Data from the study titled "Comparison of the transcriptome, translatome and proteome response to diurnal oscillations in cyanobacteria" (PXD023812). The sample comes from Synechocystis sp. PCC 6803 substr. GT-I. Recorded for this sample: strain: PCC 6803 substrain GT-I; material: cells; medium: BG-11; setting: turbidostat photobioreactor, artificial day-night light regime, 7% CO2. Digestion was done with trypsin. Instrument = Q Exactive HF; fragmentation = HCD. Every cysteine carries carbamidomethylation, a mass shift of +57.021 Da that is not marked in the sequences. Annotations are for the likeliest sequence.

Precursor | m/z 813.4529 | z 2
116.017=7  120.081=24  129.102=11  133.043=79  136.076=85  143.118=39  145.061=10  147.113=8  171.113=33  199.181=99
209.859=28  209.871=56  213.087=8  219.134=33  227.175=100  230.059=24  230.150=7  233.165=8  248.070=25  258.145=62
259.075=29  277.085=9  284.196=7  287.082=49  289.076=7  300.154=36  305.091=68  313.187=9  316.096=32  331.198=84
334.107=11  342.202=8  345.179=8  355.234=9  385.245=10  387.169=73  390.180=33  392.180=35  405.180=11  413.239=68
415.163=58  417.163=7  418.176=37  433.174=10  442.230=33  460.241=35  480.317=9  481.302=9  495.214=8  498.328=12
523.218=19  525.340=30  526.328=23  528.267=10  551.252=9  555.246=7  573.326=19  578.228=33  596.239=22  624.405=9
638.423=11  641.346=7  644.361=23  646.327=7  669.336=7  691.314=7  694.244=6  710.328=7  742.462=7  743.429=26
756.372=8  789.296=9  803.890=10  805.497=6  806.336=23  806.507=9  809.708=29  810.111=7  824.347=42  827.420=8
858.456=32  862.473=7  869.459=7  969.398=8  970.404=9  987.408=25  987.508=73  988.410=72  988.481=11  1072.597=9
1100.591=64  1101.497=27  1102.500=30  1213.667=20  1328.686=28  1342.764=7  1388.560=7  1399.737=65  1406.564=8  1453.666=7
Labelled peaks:
b2	227.18
a2	199.18
y3	331.20
y9	987.51
b4	413.24
y13	1399.74
y10	1100.59
internal LAD	300.15
y4	460.24
y4-H2O	442.23
y8	858.46
y12	1328.69
y7	743.43
y6	644.36
b5	526.33
y11	1213.67
y5	573.33
a5	498.33
y1-H2O	129.10
a4	385.25
y3-H2O	313.19
internal DLL	342.20
y1	147.11
internal VAI	284.20
Peptide: ILADLLEDVAIEPSK 99%
Elemental formula: C73H124N16O25
Precursor error: -0.7 ppm
Intensity explained: 36%
Backbone bonds with an ion: 12 of 14
Protein match: Slr0244 protein (slr0244, P72700)
Species: Synechocystis sp.
Further peaks fit a co-eluting peptide: EM(ox)GVYLDYICSGLS, charge 2, m/z 811.86; its peaks: y2 219.13, b2 277.09, b3 334.11, b4 433.17, y5 523.22, b5 596.24, b7 824.35, b8 987.41